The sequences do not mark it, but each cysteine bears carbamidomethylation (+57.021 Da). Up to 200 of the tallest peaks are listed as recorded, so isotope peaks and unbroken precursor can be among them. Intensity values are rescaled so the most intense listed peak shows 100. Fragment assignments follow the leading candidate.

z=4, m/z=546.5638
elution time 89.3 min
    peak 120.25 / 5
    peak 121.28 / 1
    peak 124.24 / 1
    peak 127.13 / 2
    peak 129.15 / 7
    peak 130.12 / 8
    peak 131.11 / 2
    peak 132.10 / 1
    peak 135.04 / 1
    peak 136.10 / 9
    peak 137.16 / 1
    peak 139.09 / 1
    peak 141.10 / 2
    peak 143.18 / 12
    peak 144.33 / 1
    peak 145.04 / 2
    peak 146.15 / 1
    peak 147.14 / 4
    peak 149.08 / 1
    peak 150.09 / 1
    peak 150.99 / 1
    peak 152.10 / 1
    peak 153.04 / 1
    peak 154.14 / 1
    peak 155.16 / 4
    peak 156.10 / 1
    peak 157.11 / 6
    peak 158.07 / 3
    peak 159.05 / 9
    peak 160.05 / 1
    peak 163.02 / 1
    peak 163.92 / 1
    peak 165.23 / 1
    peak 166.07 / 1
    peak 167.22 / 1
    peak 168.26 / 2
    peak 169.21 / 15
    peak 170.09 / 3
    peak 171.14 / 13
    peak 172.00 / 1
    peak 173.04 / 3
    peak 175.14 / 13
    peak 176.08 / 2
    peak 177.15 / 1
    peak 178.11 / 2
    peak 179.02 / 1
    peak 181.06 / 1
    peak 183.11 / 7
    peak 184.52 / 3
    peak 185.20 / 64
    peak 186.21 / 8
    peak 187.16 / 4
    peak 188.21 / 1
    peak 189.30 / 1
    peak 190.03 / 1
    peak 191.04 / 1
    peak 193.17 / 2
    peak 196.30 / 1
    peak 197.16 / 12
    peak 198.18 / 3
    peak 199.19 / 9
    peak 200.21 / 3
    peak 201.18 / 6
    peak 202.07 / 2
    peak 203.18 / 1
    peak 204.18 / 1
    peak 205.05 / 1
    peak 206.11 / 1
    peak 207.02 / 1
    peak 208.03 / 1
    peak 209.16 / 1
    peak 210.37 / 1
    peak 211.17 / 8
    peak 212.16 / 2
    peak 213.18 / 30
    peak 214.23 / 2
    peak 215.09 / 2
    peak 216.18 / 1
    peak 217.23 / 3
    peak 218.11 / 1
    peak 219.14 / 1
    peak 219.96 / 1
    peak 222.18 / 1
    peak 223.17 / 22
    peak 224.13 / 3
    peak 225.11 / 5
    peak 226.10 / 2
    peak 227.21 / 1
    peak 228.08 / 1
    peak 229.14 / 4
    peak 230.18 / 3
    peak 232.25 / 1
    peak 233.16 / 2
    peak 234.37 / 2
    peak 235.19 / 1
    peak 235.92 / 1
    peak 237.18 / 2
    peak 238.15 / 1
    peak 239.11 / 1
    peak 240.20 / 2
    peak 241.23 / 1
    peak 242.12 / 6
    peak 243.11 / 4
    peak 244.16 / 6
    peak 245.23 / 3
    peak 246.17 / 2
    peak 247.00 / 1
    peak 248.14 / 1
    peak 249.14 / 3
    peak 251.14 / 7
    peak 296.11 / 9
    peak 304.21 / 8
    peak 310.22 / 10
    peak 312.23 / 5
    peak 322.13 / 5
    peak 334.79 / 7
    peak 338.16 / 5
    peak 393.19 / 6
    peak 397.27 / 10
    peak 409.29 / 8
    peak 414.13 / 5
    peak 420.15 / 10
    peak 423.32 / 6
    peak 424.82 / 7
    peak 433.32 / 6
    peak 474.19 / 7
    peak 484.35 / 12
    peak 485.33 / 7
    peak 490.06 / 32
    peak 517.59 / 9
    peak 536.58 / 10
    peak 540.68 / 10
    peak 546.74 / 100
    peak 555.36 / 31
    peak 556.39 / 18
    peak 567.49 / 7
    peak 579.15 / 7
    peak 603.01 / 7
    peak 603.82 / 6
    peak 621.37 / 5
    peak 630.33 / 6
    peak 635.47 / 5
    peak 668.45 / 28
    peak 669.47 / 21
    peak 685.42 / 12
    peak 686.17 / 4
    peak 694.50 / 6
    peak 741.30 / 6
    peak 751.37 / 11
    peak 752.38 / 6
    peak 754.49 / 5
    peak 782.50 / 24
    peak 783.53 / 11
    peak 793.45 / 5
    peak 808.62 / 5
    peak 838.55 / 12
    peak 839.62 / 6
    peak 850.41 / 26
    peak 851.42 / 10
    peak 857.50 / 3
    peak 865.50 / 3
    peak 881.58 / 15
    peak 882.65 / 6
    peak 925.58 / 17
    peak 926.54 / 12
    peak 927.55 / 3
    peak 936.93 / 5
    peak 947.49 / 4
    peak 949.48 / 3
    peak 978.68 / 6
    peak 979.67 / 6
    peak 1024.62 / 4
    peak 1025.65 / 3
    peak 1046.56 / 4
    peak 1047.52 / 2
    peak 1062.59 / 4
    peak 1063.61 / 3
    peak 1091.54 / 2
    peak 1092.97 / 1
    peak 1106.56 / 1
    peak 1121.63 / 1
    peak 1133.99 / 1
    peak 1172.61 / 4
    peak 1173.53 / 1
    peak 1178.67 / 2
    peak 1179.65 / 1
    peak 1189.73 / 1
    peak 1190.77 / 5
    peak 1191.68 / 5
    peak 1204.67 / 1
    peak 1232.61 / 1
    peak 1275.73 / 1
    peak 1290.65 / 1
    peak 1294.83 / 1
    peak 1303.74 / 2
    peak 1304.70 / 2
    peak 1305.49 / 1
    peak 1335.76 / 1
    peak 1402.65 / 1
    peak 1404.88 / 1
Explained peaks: 147.14 = y1+ +K; 397.27 = y3+ +HL; 199.19 = y3++; 484.35 = y4+ +S; 555.36 = y5+ +A; 668.45 = y6+ +I; 334.79 = y6++; 838.55 = y8+ +GL; 925.58 = y9+ +S; 1024.62 = y10+ +V; 1178.67 = y12+ +GP; 865.50 = y16++; 213.18 = b2+ +LV; 312.23 = b3+ +V; 567.49 = b6+ +AAL; 1062.59 = b10+; 850.41 = b17++; 129.15 = y1-H2O+; 130.12 = y1-NH3+; 185.20 = a2+; 159.05 = imm W; 839.62 = y8+ 13C; 926.54 = y9+ 13C; 1025.65 = y10+ 13C; 1063.61 = b10+ 13C; 1179.65 = y12+ 13C
Sequence: LVVAALHWDGPVSGLIASHLK, probability 99%
Molecular formula: C102H163N27O26; Backbone bonds with an ion: 14 of 20; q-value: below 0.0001; Organism: Mycolicibacterium smegmatis; Precursor neutral mass: 2182.226 Da

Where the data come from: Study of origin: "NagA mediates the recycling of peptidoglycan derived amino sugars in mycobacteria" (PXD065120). Taxon: Mycolicibacterium smegmatis. The sample: material: whole cells; medium: Middlebrook 7H9; time: mid-exponential phase (OD600 0.8); genotype: wild type. The enzyme used for digestion was trypsin. Acquisition was done on Orbitrap Fusion. Fragment masses are of low resolution, good to about 0.5 m/z.